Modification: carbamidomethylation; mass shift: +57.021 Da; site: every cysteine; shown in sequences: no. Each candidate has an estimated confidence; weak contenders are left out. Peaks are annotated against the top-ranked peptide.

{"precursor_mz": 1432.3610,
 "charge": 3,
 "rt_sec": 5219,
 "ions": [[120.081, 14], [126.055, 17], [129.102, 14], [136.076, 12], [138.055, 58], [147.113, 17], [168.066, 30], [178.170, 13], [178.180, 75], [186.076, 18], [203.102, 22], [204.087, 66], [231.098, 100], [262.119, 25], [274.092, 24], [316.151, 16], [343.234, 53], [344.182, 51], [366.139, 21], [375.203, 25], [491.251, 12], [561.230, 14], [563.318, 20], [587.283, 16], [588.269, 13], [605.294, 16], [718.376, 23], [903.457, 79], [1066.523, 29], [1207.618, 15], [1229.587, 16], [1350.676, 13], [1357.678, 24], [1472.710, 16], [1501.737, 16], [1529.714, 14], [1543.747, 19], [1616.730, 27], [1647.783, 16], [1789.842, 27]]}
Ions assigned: {"147.11": "y1 +K", "343.23": "y3 +PV", "563.32": "y5 +GY", "903.46": "y8 +PNE", "1066.52": "y9 +Y", "1229.59": "y10 +Y", "1357.68": "y11 +K", "1472.71": "y12 +D", "1543.75": "y13 +A", "1350.68": "y24(2+)", "231.10": "b2 +TE", "344.18": "b3 +I", "491.25": "b4 +F", "605.29": "b5 +N", "718.38": "b6 +I", "129.10": "y1-H2O", "587.28": "b5-H2O", "588.27": "b5-NH3", "203.10": "a2", "262.12": "internal FN", "375.20": "internal IFN", "561.23": "internal PNEGY", "120.08": "F immonium", "136.08": "Y immonium"}
Best candidate: TEIFNIGLDEYANDATDAKGWSVLQADKYYPNEGYPVK
Estimated probability: 90%
Theoretical neutral mass: 4294.0382 Da | Mass error: +5.3 ppm | Share of listed intensity explained: 59%

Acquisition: The protease used was trypsin. Instrument = Orbitrap Fusion Lumos; fragmentation = HCD.